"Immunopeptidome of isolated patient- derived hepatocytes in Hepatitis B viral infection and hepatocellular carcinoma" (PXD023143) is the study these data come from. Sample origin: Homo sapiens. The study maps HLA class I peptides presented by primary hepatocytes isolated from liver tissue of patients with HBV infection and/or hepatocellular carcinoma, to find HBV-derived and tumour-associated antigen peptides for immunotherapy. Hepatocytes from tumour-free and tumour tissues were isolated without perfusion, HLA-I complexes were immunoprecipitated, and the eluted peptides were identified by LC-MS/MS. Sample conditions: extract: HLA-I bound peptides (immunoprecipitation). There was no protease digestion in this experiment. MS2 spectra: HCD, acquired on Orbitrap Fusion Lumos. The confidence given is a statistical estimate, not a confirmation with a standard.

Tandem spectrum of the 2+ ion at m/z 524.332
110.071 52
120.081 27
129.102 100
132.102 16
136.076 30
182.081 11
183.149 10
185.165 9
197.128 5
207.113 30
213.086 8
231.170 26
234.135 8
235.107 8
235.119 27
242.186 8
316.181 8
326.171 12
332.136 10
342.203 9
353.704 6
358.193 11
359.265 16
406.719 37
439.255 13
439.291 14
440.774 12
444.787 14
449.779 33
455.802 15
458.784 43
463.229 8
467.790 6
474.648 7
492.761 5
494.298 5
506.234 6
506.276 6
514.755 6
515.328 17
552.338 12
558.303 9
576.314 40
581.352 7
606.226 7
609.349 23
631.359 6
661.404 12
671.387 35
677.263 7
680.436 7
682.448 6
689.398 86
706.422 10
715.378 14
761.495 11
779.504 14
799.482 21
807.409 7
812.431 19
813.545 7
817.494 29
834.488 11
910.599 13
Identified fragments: 132.102 = y1; 231.170 = y2; 359.265 = y3; 813.545 = y7; 910.599 = y8; 455.802 = y8(2+); 235.119 = b2; 463.229 = b4; 576.314 = b5; 689.398 = b6; 817.494 = b7; 458.784 = b8(2+); 332.136 = b3-H2O; 558.303 = b5-H2O; 671.387 = b6-H2O; 799.482 = b7-H2O; 449.779 = b8-H2O(2+); 661.404 = a6; 515.328 = parent-H2O(2+); 213.086 = PD internal; 242.186 = IK internal; 326.171 = PDL internal; 342.203 = DLL internal; 439.255 = PDLL internal; 552.338 = PDLLI internal; 680.436 = PDLLIK internal; 110.071 = imm H
Leading candidate: HPDLLIKVL
Certainty: secure, 99%
Other contenders: none in contention
Mods: none
Chemical formula: C50H86N12O12
Backbone bonds with an ion: 7 of 8
Protein match: Terminal uridylyltransferase 4 (TUT4, Q5TAX3)
Residues: 425-433
Stretches of unproven order: D3-L4